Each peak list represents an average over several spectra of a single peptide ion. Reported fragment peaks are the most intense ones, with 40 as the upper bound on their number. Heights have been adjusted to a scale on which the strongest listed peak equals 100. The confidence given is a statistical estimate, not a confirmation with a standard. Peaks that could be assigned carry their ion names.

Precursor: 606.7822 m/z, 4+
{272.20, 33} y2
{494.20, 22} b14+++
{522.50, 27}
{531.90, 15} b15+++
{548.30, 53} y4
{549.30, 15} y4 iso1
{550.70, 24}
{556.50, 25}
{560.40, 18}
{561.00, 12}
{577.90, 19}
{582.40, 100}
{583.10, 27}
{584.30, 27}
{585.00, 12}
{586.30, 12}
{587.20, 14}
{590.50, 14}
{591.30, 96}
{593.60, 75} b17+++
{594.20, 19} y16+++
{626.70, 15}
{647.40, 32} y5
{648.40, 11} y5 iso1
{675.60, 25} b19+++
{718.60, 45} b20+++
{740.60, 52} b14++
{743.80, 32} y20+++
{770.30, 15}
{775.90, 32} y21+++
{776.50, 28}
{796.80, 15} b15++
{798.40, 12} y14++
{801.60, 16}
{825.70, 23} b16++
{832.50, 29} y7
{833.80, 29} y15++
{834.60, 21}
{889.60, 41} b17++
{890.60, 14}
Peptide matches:
1. VPDDM(ox)AIAGFHGHDIGQVM(ox)EPR, high, 99%
Mods: oxidation on M5 and oxidation on M19
Matched intensity: 53%
Bond coverage: 12 of 21
Taxon: Escherichia coli

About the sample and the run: The specimen is from Escherichia coli. Acquired with CID fragmentation. Low-resolution MS/MS; allow 0.5 m/z on fragment masses.